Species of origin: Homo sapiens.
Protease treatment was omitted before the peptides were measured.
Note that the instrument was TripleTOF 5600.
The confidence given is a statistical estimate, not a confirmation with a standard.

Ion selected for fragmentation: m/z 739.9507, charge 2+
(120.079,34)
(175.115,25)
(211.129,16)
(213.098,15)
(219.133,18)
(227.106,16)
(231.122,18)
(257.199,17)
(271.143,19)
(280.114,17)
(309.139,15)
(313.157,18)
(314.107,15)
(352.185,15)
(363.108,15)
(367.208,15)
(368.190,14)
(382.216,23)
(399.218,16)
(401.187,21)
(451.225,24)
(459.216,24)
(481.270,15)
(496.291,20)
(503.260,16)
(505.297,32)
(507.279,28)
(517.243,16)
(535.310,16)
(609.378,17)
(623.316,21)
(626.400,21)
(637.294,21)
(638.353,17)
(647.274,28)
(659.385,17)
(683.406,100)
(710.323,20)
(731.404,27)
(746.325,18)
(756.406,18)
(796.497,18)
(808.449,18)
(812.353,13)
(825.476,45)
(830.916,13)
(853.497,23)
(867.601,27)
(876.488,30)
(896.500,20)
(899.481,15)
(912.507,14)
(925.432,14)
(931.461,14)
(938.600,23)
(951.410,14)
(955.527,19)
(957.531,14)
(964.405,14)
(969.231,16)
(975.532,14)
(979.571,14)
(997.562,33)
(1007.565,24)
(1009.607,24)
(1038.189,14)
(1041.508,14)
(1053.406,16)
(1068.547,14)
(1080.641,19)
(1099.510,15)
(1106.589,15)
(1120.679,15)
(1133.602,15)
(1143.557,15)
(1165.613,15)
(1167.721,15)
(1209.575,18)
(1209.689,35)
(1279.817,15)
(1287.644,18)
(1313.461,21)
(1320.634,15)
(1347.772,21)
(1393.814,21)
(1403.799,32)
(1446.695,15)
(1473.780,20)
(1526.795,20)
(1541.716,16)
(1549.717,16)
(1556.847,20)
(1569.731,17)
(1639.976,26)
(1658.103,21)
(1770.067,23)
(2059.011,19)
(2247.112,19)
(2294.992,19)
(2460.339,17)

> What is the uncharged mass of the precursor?
1477.887 Da, where the mass equals 2 times (m/z − 1.00728).

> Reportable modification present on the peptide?
No, none.

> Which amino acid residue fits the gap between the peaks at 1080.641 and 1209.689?
The spacing of 129.048 matches glutamate (E), whose residue mass is 129.043.

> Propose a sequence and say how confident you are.
LREAAAAGLPGLARL 99%

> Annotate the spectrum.
271.14 (internal-AAAG); 382.22 (b3-NH3); 505.30 (y11 2+); 609.38 (y6-NH3); 626.40 (y6); 683.41 (b7); 731.40 (prec-NH3 2+); 796.50 (y8); 853.50 (b9); 938.60 (y10); 979.57 (a11); 1007.57 (b11); 1009.61 (y11); 1080.64 (y12); 1120.68 (b12); 1209.69 (y13); 1347.77 (b14)

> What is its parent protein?
Carboxypeptidase D (CPD, O75976), residues 68 to 82.